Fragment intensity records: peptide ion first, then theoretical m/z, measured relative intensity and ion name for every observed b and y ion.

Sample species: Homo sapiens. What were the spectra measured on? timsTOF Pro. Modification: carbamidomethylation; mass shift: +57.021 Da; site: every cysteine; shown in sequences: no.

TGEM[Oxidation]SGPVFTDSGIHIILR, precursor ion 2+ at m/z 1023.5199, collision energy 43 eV
401.287 = 54 [y3]
435.154 = 69 [b4]
514.371 = 61 [y4]
522.186 = 37 [b5]
651.430 = 70 [y5]
764.514 = 67 [y6]
775.329 = 73 [b8]
908.568 = 100 [y8]
922.398 = 41 [b9]
1023.445 = 91 [b10]
1023.595 = 36 [y9]
1124.642 = 40 [y10]
1271.711 = 19 [y11]

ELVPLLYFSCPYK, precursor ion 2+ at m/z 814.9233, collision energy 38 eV
243.134 = 52 [b2]
310.176 = 31 [y2]
342.202 = 100 [b3]
407.229 = 34 [y3]
439.255 = 48 [b4]
552.339 = 21 [b5]
567.260 = 40 [y4]
654.292 = 49 [y5]
665.423 = 14 [b6]
801.360 = 48 [y6]
964.423 = 51 [y7]
975.555 = 5 [b8]
1077.507 = 20 [y8]
1190.591 = 27 [y9]
1287.644 = 43 [y10]
1386.713 = 16 [y11]

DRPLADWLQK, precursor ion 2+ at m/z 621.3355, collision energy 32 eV
272.135 = 84 [b2]
275.171 = 72 [y2]
388.255 = 56 [y3]
553.309 = 70 [b5]
574.335 = 26 [y4]
668.336 = 86 [b6]
689.362 = 30 [y5]
854.416 = 100 [b7]
967.500 = 62 [b8]
970.536 = 13 [y8]
1095.558 = 51 [b9]

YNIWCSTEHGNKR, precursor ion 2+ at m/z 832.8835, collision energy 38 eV
278.114 = 87 [b2]
391.198 = 100 [b3]
417.257 = 67 [y3]
474.278 = 65 [y4]
577.277 = 53 [b4]
611.337 = 41 [y5]
737.308 = 52 [b5]
740.380 = 88 [y6]
824.340 = 55 [b6]
841.427 = 71 [y7]
925.387 = 12 [b7]
928.460 = 80 [y8]
1088.490 = 55 [y9]
1274.569 = 13 [y10]

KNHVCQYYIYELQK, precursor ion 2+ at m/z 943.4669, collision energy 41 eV
275.171 = 60 [y2]
388.255 = 34 [y3]
479.272 = 27 [b4]
680.361 = 49 [y5]
767.362 = 8 [b6]
793.445 = 52 [y6]
930.425 = 100 [b7]
1093.488 = 41 [b8]
1407.661 = 9 [y10]

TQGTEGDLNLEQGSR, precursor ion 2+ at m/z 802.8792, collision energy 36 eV
319.172 = 31 [y3]
388.183 = 31 [b4]
447.231 = 47 [y4]
517.225 = 40 [b5]
574.247 = 33 [b6]
576.274 = 51 [y5]
689.274 = 65 [b7]
689.358 = 18 [y6]
802.358 = 41 [b8]
803.401 = 100 [y7]
916.401 = 18 [b9]
916.485 = 68 [y8]
1029.485 = 17 [b10]
1031.512 = 13 [y9]
1088.533 = 38 [y10]
1217.576 = 26 [y11]
1318.623 = 8 [y12]
1375.645 = 22 [y13]

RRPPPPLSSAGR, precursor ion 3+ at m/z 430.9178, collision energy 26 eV
232.140 = 34 [y2]
254.161 = 45 [b4++]
302.688 = 20 [b5++]
303.178 = 10 [y3]
313.210 = 26 [b2]
344.193 = 25 [y7++]
351.214 = 17 [b6++]
390.210 = 31 [y4]
392.719 = 15 [y8++]
407.756 = 5 [b7++]
451.272 = 29 [b8++]
477.242 = 100 [y5]
489.772 = 21 [y10++]
494.788 = 27 [b9++]
530.307 = 23 [b10++]
558.817 = 84 [b11++]
567.823 = 37 [y11++]
590.326 = 21 [y6]
604.368 = 5 [b5]
687.378 = 70 [y7]
784.431 = 38 [y8]
881.484 = 23 [y9]
978.537 = 5 [y10]